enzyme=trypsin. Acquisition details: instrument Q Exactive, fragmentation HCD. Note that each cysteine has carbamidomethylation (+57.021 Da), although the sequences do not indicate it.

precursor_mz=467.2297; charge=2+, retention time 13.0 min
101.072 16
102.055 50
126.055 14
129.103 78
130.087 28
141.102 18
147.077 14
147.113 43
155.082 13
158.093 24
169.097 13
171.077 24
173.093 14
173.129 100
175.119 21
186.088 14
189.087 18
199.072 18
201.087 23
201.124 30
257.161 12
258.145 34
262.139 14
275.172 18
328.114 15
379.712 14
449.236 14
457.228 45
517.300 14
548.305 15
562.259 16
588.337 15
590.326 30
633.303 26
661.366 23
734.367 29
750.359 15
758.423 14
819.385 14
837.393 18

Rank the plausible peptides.
ESEAELQK
Posterior probability: 99%

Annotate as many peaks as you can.
101.072 [Imm-Q]; 102.055 [a1]; 129.103 [y1-H2O]; 130.087 [y1-NH3]; 147.113 [y1]; 189.087 [a2]; 199.072 [b2-H2O]; 257.161 [y2-H2O]; 258.145 [y2-NH3]; 275.172 [y2]; 328.114 [b3-H2O]; 517.300 [y4]; 588.337 [y5]

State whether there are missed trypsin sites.
Zero missed sites.

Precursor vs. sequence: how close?
Taking 467.2298 as the calculated m/z, the error equals -0.3 ppm.

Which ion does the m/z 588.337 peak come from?
The ion y5 accounts for m/z 588.337: the last 5 residues (AELQK), charge 1+.